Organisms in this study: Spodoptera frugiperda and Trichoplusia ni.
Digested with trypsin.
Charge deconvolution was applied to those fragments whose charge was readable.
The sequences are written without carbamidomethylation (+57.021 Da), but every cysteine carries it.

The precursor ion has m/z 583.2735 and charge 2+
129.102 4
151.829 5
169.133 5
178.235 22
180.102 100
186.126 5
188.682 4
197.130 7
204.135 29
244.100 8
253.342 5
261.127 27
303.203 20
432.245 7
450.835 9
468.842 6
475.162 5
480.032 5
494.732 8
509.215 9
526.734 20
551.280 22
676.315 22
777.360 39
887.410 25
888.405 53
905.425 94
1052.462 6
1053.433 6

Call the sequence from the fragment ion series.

The precursor's neutral mass is 1164.532 Da, given m/z 583.2735 and charge 2+.

In the y series, reading runs from the C-terminus and begins at water plus a proton (19.018):
y2 204.135: +185.117 = a gap, perhaps G + K
y3 303.203: +99.068 = V
y4 432.245: +129.042 = E
y6 676.315: +244.070 = a gap, perhaps D + E, or M(+15.99) + P
y7 777.360: +101.045 = T
y8 905.425: +128.065 = Q
y9 1052.462: +147.037 = M(+15.99)
Gap from the last y ion to MH+: 113.08 = L/I

Putting the steps together: LM[+15.9949]QT[244.070]EV[185.117]. This is not a full sequence. Mass does not tell L from I, so L stands for either.

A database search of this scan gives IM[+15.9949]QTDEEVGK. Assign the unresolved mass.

DE accounts for the 244.070 gap (calc. 244.070).
GK accounts for the 185.117 gap (calc. 185.116).
Its calculated mass is 1164.533 Da, and the precursor gives 1164.532.

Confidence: firm
Peak assignments: y2 204.14, y3 303.20, y4 432.25, y6 676.32, y7 777.36, y8 905.43, y9 1052.46, y9++ 526.73, b2 261.13, y1-H2O 129.10, y2-H2O 186.13, y8-H2O 887.41, y8-NH3 888.41, y9-CH4SO++ 494.73, b2-CH4SO 197.13, precursor-CH4SO++ 551.28